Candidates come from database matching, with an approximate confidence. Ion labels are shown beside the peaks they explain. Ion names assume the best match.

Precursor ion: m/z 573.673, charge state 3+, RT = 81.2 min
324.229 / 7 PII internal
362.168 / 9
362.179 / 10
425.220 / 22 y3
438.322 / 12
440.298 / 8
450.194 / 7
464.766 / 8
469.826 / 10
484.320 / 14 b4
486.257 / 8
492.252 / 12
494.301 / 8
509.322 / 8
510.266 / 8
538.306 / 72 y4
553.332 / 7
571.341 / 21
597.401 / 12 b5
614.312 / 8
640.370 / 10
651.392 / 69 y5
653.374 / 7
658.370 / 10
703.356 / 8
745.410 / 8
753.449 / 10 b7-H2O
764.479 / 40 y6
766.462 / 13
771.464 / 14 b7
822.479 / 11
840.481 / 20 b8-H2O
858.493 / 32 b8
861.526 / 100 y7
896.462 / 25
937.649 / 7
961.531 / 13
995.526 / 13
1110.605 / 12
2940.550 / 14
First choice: IKELLSSSPIILFMK
Conf.: 99%
Molecular formula: C81H139N17O21S; Matched intensity: 58%; Precursor neutral mass: 1717.997 Da

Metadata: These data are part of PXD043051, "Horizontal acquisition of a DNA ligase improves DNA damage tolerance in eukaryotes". Source organism: Adineta vaga. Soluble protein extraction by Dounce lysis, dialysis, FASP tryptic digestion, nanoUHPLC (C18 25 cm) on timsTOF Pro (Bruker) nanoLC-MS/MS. Experimental condition: material: whole animal soluble protein extract. Cleaved with trypsin. What were the spectra measured on? timsTOF Pro.